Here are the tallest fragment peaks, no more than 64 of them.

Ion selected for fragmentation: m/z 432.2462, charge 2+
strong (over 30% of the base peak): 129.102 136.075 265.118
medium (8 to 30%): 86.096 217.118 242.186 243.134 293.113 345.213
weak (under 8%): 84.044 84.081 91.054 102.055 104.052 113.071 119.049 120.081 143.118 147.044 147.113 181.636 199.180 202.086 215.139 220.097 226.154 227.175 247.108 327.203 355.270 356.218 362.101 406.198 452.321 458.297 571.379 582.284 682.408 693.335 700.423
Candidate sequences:
1) YELLKPT - 0.99
Formula: C41H66N8O12; Precursor neutral mass: 862.478 Da
Ion assignments: 84.044 [Imm-E-H2O], 84.081 [Imm-K-NH3], 86.096 [Imm-L/I], 102.055 [y1-H2O], 136.075 [Imm-Y], 199.180 [int(LL-CO)], 215.139 [int(EL-CO)], 217.118 [y2], 226.154 [int(KP)], 227.175 [int(LL)], 242.186 [int(LK)], 243.134 [int(EL)], 265.118 [a2], 293.113 [b2], 327.203 [y3-H2O], 345.213 [y3], 355.270 [int(LLK)], 356.218 [int(ELL)], 406.198 [b3], 452.321 [int(LLKP)], 458.297 [y4], 571.379 [y5], 682.408 [y6-H2O], 700.423 [y6]

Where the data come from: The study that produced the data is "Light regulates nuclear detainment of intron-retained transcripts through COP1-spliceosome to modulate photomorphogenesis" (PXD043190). The biological material was derived from Arabidopsis thaliana. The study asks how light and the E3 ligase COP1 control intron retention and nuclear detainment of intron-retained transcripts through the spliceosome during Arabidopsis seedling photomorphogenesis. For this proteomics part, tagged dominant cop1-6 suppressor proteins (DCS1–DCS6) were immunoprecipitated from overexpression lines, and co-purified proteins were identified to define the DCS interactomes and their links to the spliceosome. Experimental condition: genotype: DCS2 overexpression (YFP tag); treatment: immunoprecipitation bait DCS2 (YFP tag). Proteolysis was carried out with trypsin. The peptide ions were fragmented by HCD; the mass spectrometer was Orbitrap Fusion.